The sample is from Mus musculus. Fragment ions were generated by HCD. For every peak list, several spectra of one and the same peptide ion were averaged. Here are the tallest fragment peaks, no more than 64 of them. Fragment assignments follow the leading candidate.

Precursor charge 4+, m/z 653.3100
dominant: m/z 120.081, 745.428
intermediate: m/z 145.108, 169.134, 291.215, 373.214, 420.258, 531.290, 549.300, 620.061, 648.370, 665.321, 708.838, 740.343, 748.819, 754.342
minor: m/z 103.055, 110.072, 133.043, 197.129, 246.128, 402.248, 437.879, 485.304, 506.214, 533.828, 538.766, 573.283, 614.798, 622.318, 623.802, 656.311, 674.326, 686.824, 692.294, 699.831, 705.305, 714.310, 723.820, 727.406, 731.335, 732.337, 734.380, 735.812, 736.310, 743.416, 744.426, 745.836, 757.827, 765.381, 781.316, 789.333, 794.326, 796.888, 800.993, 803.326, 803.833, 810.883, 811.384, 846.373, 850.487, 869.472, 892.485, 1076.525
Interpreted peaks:
120.081	F immonium
133.043	C(cam) immonium
145.108	tag ion
169.134	internal-PV-CO
197.129	internal-PV
291.215	y1
373.214	y5 2+
402.248	y2-H2O
420.258	y2
506.214	b4
531.290	y3-H2O
538.766	b9 2+
549.300	y3
573.283	b10-H3PO4 2+
623.802	b11-H3PO4 2+
648.370	y4
674.326	b12-H3PO4 2+
714.310	b12-H2O 2+
727.406	y5-H2O
745.428	y5
754.342	b13-H3PO4 2+
794.326	b13-H2O 2+
803.326	b13 2+
803.833	b13 2+ iso1
810.883	b14-H3PO4 2+
811.384	b14-H3PO4 2+ iso1
892.485	y6
1076.525	b9
Proposed peptides: {"(itraq4)-GSC(cam)GLSRVDS(ph)TTC(cam)LFPVEEK(itraq4)": "85%", "(itraq4)-GSC(cam)GLSRVDST(ph)TC(cam)LFPVEEK(itraq4)": "10%"}
Too few site-determining ions to place the modification firmly.
Mods: an iTRAQ 4-plex tag on the N-terminus, carbamidomethylation on C3, phosphorylation on S10, carbamidomethylation on C13 and an iTRAQ 4-plex tag on K20 | Theoretical neutral mass: 2609.2110 Da | Backbone bonds with an ion: 9 of 19 | From protein: Glutamine--fructose-6-phosphate aminotransferase [isomerizing] 1 (Gfpt1, P47856) | Protein positions: 250-269 | Stretches of unproven order: G1-G4, L5-D9, S10-C13